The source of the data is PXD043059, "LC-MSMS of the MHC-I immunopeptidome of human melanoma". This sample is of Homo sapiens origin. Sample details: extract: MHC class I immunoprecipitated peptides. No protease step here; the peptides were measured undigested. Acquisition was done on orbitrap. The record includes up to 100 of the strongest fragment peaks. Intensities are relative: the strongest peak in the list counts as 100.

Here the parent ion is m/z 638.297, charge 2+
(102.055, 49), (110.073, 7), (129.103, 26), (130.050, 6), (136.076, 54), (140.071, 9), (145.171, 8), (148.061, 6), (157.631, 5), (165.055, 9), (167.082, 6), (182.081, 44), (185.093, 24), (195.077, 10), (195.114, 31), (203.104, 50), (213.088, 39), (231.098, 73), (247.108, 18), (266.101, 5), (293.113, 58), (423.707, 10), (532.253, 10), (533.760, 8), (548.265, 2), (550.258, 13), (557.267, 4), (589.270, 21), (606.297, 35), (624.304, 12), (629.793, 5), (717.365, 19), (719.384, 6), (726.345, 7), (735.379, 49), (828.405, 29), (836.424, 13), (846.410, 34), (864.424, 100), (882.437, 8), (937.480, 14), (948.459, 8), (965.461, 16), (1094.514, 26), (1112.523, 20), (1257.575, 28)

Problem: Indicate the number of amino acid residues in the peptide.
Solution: Residue count: 10.

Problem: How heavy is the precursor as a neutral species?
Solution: 1274.579 Da = 2 × (m/z − 1.00728).

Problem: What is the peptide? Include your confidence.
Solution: ETYRGKETEY
How sure: 99%
Lower-ranked matches: none close

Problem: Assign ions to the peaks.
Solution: 864.42 = b(7); 231.10 = b(2); 293.11 = y(2)-18; 136.08 = immonium Y; 203.10 = a(2); 102.06 = a(1); 735.38 = b(6); 182.08 = y(1); 213.09 = b(2)-18; 846.41 = b(7)-18; 1094.51 = b(9); 589.27 = b(5)-18; 717.37 = b(6)-18; 965.46 = b(8); 937.48 = a(8); 836.42 = a(7); 550.26 = b(4); 423.71 = b(7)-18(2+); 532.25 = b(4)-18; 882.44 = y(7)

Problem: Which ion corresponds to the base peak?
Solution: That peak, m/z 864.424, is b(7): the first 7 residues (ETYRGKE), charge 1+.

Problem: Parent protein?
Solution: Thyroid receptor-interacting protein 11 (TRIP11, Q15643), residues 1470 to 1479.

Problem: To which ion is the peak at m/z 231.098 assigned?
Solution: The annotation at m/z 231.098 is b(2), which stands for the first 2 residues (ET), charge 1+.